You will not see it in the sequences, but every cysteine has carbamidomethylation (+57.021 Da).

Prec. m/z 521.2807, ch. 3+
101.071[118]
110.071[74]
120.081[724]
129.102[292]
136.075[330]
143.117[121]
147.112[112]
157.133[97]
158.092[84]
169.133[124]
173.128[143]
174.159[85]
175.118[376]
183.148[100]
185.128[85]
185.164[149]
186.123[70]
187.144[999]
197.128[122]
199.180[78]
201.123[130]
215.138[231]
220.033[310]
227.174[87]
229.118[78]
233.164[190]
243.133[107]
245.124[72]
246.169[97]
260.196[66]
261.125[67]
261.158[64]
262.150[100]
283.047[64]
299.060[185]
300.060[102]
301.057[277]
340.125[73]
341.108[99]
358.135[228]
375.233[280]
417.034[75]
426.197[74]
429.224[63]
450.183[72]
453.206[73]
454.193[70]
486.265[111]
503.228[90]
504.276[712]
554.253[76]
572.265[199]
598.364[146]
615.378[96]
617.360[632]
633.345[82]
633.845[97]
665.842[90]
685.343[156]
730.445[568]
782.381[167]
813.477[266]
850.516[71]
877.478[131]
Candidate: TIQNDIM(+15.99)LLQ(+0.98)LSR
Est. probability: 99%
Mods: oxidation on M7 and deamidation on Q10 | Error: +1.4 ppm | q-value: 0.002 | Protein match: Cathepsin G (CTSG, P08311) | Location: 104-116
Interpreted peaks:
101.071[118] <imm(Q)>
110.071[74] <n/a>
120.081[724] <n/a>
129.102[292] <n/a>
136.075[330] <n/a>
143.117[121] <n/a>
147.112[112] <n/a>
157.133[97] <n/a>
158.092[84] <y(1)-NH3>
169.133[124] <n/a>
173.128[143] <internal-LS-CO>
174.159[85] <n/a>
175.118[376] <y(1)>
183.148[100] <n/a>
185.128[85] <n/a>
185.164[149] <n/a>
186.123[70] <n/a>
187.144[999] <a(2)>
197.128[122] <b(2)-H2O>
199.180[78] <internal-LL-CO>
201.123[130] <internal-LS>
215.138[231] <b(2)>
220.033[310] <n/a>
227.174[87] <internal-LL>
229.118[78] <internal-DI>
233.164[190] <n/a>
243.133[107] <internal-LQ(+0.98)>
245.124[72] <y(2)-NH3>
246.169[97] <n/a>
260.196[66] <n/a>
261.125[67] <internal-IM(+15.99)>
261.158[64] <n/a>
262.150[100] <y(2)>
283.047[64] <n/a>
299.060[185] <n/a>
300.060[102] <n/a>
301.057[277] <n/a>
340.125[73] <n/a>
341.108[99] <n/a>
358.135[228] <internal-QND>
375.233[280] <y(3)>
417.034[75] <n/a>
426.197[74] <n/a>
429.224[63] <n/a>
450.183[72] <n/a>
453.206[73] <n/a>
454.193[70] <n/a>
486.265[111] <y(4)-H2O>
503.228[90] <n/a>
504.276[712] <y(4)>
554.253[76] <b(5)-H2O>
572.265[199] <b(5)>
598.364[146] <n/a>
615.378[96] <n/a>
617.360[632] <y(5)>
633.345[82] <n/a>
633.845[97] <n/a>
665.842[90] <n/a>
685.343[156] <b(6)>
730.445[568] <y(6)>
782.381[167] <n/a>
813.477[266] <y(7)-CH4SO>
850.516[71] <n/a>
877.478[131] <y(7)>

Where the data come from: Sample organism: Homo sapiens. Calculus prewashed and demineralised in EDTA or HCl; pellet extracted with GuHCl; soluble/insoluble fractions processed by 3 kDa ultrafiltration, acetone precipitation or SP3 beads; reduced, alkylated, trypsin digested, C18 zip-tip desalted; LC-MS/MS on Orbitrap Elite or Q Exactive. The sample: material: ancient dental calculus. For digestion, trypsin was used.